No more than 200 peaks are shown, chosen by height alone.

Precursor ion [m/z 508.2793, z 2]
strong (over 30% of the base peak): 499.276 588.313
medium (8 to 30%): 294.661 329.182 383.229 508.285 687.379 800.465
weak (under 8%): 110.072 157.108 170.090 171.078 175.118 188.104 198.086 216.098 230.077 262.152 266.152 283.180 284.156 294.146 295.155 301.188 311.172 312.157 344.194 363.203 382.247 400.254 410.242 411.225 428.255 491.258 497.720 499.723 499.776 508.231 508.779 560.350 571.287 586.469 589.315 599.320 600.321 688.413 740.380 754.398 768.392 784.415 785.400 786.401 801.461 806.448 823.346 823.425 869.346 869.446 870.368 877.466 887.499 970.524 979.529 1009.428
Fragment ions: y_1 at 175.118, y_2 at 262.152, y_3 at 363.203, y_4 at 491.258, y_5 at 588.313, y_5++ at 294.661, y_6 at 687.379, y_6++ at 344.194, y_7 at 800.465, y_8 at 887.499, b_2 at 216.098, b_3 at 329.182, b_4 at 428.255, y_1-H2O at 157.108, y_5-NH3 at 571.287, b_2-H2O at 198.086, b_3-H2O at 311.172, b_3-NH3 at 312.157, b_4-H2O at 410.242, b_4-NH3 at 411.225, b_8-H2O at 823.425, a_2 at 188.104, a_3 at 301.188, a_4 at 400.254, precursor-H2O++ at 499.276, precursor++ at 508.285, precursor-H2O++ M+1 at 499.776, y_5 M+1 at 589.315, y_7 M+1 at 801.461
Candidate: QSLVPQTSR 99%
Mods: none
Elemental formula: C42H74N14O15
Error: -1.7 ppm
Backbone bonds with an ion: 8 of 8
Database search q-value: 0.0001

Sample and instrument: The sample was prepared from Actinidia chinensis. Sample conditions: material: extracellular vesicles from pollen; treatment: germinated pollen; medium: germination medium (10% sucrose, boric acid, calcium nitrate). Proteins were cut into peptides with trypsin. The experiment used TripleTOF 6600 as its mass spectrometer.